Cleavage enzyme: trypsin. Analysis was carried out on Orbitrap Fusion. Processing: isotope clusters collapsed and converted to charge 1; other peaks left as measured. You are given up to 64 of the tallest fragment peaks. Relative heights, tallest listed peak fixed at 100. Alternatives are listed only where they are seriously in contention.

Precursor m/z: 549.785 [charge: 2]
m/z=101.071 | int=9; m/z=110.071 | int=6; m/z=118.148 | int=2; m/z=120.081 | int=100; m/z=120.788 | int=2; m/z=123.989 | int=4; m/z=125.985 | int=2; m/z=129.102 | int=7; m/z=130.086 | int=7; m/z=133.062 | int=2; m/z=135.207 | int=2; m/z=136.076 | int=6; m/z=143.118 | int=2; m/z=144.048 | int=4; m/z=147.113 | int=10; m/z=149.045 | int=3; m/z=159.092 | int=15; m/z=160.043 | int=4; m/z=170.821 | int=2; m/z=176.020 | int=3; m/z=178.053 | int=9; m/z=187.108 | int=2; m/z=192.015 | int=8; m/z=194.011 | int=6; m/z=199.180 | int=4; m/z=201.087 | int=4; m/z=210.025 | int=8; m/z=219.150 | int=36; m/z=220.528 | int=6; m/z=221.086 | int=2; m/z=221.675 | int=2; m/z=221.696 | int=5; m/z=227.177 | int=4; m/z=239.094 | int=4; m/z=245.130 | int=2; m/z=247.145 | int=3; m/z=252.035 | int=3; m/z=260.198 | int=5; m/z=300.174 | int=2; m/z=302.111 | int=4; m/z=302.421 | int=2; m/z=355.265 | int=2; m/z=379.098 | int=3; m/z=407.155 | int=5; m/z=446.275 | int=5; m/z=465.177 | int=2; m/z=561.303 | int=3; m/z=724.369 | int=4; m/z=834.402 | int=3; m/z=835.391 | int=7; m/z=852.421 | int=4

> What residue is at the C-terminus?
Lysine (K).

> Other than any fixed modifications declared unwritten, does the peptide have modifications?
No, none to report.

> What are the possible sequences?
FVQYDWLK
Probability: 99%

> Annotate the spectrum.
147.113 [y1] | 260.198 [y2] | 446.275 [y3] | 561.303 [y4] | 724.369 [y5] | 852.421 [y6] | 247.145 [b2] | 129.102 [y1-18] | 130.086 [y1-17] | 834.402 [y6-18] | 835.391 [y6-17] | 219.150 [a2] | 302.111 [internal DW] | 407.155 [internal QYD] | 465.177 [internal YDW] | 101.071 [imm(Q)] | 120.081 [imm(F)] | 136.076 [imm(Y)] | 159.092 [imm(W)]

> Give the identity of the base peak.
m/z: 120.081 | Ion: imm(F) | Description: the immonium ion of phenylalanine

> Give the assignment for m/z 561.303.
The peak at m/z 561.303 comes from y4, that is, the last 4 residues (DWLK), charge 1+.

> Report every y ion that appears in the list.
y1, y2, y3, y4, y5 and y6.

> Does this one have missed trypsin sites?
It has none.